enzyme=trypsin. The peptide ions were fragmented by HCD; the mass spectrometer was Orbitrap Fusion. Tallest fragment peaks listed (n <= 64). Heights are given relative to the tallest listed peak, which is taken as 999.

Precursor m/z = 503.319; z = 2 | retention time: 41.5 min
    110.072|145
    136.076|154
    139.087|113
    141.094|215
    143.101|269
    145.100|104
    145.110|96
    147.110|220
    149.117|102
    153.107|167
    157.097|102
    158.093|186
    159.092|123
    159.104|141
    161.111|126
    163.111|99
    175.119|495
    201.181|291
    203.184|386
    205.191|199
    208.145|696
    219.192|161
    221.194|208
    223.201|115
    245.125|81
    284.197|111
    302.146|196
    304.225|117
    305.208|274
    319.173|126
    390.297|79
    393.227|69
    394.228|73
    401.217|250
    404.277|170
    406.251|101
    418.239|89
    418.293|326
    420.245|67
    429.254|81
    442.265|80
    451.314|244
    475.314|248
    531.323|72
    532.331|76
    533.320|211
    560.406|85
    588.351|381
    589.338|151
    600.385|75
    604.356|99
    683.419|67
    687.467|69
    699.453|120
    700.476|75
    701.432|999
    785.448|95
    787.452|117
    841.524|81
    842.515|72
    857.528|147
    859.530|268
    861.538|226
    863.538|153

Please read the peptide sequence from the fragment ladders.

The neutral mass of the precursor (m/z 503.319, 2+) is 1004.623 Da.

y series, reading in from the C-terminus, initial value water plus a proton (19.018):
y1 175.119: +156.101 = R
y3 319.173: +144.054 = a gap, perhaps G + S
y4 418.239: +99.066 = V
y5 531.323: +113.084 = L/I
y6 588.351: +57.028 = G
Delta mass, final y ion to intact peptide (MH+): 417.28 = L/I with the terminal +304.21

The b ladder begins at 1.007 (a proton) and is read from the N-terminus:
b1 418.293: +417.286 = L/I with the terminal +304.21
b2 475.314: +57.021 = G
b4 687.467: +212.153 = a gap, perhaps L/I + V
Spacing between the final b ion and MH+ minus water: 300.15 = a gap, not read here

That gives [iTRAQ8plex]-LGLV[144.054]R; these steps do not settle the rest. Each L may be isoleucine.

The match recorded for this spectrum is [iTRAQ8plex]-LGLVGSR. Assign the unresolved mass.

GS weighs 144.053, for the gap of 144.054.
Whole peptide: calculated 1004.629 Da, measured 1004.623.

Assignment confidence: 95%
Fragment annotation: y1-NH3 at 158.09, y1 at 175.12, y2-NH3 at 245.13, y3-NH3 at 302.15, y3 at 319.17, a1 at 390.30, y4-NH3 at 401.22, y4 at 418.24, b1 at 418.29, b2 at 475.31, y5 at 531.32, a3 at 560.41, y6 at 588.35, b4 at 687.47